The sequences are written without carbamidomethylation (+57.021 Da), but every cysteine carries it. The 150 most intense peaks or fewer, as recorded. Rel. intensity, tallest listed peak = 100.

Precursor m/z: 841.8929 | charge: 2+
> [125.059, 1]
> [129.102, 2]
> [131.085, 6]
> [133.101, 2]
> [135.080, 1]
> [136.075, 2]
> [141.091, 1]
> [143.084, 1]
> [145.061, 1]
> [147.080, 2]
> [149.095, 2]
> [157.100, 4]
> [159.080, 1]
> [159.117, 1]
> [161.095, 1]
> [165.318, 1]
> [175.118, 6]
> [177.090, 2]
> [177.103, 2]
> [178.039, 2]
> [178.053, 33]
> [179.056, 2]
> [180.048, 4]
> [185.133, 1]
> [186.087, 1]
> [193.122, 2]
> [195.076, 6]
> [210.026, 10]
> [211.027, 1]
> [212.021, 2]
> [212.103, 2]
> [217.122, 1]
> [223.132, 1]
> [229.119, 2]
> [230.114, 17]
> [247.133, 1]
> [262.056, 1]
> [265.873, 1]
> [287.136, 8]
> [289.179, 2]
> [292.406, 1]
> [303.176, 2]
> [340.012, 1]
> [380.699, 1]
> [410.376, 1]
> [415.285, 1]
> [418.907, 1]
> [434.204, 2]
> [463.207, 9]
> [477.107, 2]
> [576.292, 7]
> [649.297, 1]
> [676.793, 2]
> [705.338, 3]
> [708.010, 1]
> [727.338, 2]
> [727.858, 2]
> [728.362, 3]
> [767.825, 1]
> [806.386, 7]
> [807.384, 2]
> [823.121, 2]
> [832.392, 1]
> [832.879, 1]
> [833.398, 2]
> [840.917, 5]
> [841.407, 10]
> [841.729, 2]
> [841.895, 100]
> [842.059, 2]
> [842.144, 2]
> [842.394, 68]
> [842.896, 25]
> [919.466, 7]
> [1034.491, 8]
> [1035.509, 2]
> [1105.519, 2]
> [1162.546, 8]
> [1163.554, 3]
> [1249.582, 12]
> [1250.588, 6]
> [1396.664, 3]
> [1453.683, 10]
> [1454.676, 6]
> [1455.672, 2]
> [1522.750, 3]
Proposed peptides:
- TQGFSGADLTEICQR (0.99)
PTMs: only the fixed ones | Theoretical neutral mass: 1681.7730 Da | Mass error: -1.0 ppm | Cleavages seen: 13 of 14 | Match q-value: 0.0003 | Protein's organism: Dictyostelium discoideum | Precursor neutral mass: 1681.771 Da | Residues whose order the peaks leave open: T1-Q2
Matched peaks:
y1	175.118
y2	303.176
y3	463.207
y4	576.292
y5	705.338
y6	806.386
y7	919.466
y8	1034.491
y9	1105.519
y10	1162.546
y11	1249.582
y12	1396.664
y13	1453.683
y13++	727.338
b2	230.114
b3	287.136
b4	434.204
b7	649.297
b2-H2O	212.103
p-H2O++	832.879
p++	841.895
internal-SG	145.061
internal-QG	186.087
internal-DL	229.119
y6 13C	807.384
p++ 13C	842.394
p++ 13C2	842.896
y10 13C	1163.554
y11 13C	1250.588
y13 13C	1454.676
y13 13C2	1455.672

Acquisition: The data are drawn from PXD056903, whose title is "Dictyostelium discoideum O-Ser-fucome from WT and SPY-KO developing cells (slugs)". Organism of origin: Dictyostelium discoideum. O-fucosylated proteins of Dictyostelium discoideum slugs were captured by immunoprecipitation with anti-O-Ser-fucose antibodies. Wild-type AX3 was compared with a spy knockout lacking the O-fucosyltransferase, using three biological replicates with three technical replicates each. Experimental condition: strain: AX3; genotype: wild type; treatment: immunoprecipitation with anti-O-Ser-fucose antibody; extract: anti-FOS immunoprecipitate. Protein digestion was performed with trypsin. Instrument used: Q Exactive Plus. Fragmentation used: HCD.